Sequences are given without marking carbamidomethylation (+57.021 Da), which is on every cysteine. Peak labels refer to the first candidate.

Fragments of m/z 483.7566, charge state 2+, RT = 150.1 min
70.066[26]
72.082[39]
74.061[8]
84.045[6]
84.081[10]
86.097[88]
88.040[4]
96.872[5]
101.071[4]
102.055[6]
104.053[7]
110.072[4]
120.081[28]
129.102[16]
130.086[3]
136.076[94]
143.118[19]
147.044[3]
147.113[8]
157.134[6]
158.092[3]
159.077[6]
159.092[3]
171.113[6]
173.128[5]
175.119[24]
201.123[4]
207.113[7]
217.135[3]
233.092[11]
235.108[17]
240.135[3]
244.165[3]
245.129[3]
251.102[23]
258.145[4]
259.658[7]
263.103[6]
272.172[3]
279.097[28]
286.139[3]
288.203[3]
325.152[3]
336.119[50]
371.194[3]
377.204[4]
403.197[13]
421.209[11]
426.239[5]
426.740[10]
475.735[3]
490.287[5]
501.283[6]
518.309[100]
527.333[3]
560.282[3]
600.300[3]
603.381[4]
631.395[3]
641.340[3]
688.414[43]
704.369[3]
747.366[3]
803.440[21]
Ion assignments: 175.119 y1 +R, 518.309 y4 +PFV, 259.658 y4^2+, 631.395 y5 +L, 688.414 y6 +G, 803.440 y7 +D, 279.097 b2 +YD, 336.119 b3 +G, 158.092 y1-NH3, 501.283 y4-NH3, 251.102 a2, 143.118 internal GL-CO, 171.113 internal GL, 217.135 internal PF-CO, 245.129 internal PF, 286.139 internal DGL, 70.066 imm P, 72.082 imm V, 86.097 imm L/I, 88.040 imm D, 120.081 imm F, 136.076 imm Y
First choice: YDGLPFVR (very high)
Calculated mass: 965.4971 Da
Mass error: +1.6 ppm
Share of listed intensity explained: 72%
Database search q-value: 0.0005
Observed mass: 965.499 Da

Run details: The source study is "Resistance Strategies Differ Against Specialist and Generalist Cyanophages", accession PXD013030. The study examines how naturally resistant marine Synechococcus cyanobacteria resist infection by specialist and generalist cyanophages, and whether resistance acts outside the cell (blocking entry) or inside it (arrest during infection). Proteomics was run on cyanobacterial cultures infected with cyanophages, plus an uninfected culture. Sample details: organism: Synechococcus; treatment: cyanophage infection. The proteins were cleaved with trypsin. Tandem mass spectra were obtained on Q Exactive by means of HCD fragmentation.